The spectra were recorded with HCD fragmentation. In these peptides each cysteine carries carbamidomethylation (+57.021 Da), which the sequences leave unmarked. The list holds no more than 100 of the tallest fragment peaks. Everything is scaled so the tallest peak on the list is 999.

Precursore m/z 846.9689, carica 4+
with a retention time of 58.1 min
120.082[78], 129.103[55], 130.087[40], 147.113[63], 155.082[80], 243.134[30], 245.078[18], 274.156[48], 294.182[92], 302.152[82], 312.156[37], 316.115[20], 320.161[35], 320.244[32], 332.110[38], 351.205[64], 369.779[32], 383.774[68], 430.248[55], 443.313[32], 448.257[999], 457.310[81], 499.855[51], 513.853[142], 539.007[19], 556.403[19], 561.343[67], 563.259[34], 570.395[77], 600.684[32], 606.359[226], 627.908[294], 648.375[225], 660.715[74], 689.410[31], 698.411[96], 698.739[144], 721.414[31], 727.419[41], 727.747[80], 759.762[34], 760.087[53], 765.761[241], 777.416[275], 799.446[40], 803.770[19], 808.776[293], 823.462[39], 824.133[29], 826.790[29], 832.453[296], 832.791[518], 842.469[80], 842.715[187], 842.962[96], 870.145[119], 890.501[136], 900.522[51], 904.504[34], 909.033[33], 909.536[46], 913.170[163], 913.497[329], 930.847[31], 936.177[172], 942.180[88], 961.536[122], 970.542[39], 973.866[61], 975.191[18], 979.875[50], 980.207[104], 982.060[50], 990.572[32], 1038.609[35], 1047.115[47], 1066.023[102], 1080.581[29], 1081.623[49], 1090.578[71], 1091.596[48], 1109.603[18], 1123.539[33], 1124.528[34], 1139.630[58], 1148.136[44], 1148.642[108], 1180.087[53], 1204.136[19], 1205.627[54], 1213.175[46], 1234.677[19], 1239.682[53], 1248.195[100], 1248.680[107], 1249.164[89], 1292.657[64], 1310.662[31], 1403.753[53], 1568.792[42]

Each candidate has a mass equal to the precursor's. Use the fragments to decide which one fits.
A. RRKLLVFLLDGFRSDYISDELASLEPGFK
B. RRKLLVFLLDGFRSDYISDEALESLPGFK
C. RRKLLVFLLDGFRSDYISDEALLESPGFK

B = RRKLLVFLLDGFRSDYISDEALESLPGFK.

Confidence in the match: 0.99
Marked peaks:
ion	m/z
y1+	147.11
y2+	294.18
y3+	351.21
y4+	448.26
y5+	561.34
y6+	648.38
y7+	777.42
y8+	890.50
y9+	961.54
y10+	1090.58
y12+	1292.66
y14+	1568.79
y19++	1066.02
y20++	1123.54
y21++	1180.09
b6++	383.77
b7++	457.31
b8++	513.85
b9++	570.40
b10++	627.91
b13+++	539.01
b15++	909.03
b15+++	606.36
b16++	990.57
b16+++	660.72
b17++	1047.12
b17+++	698.41
b18+++	727.42
b19++	1148.14
b19+++	765.76
b20+++	808.78
b21++	1248.20
b21+++	832.45
b22+++	870.15
b23+++	913.17
b24+++	942.18
b25+++	979.88
y1-H2O+	129.10
y1-NH3+	130.09
y4-H2O+	430.25
b15-NH3++	900.52
b16-NH3++	982.06
b17-NH3++	1038.61
b18-H2O++	1081.62
b19-NH3++	1139.63
b20-NH3++	1204.14
b21-NH3++	1239.68
b24-H2O++	1403.75
prec-H2O++++	842.47
prec-NH3++++	842.72
int PG	155.08
int LE	243.13
int DE	245.08
int PGF	302.15
int DEA	316.12
int SDE	332.11
F immonium	120.08
b17+++ isotope	698.74
b18+++ isotope	727.75
b21+++ isotope	832.79
prec-NH3++++ isotope	842.96
b15++ isotope	909.54
b23+++ isotope	913.50
b25+++ isotope	980.21
b19++ isotope	1148.64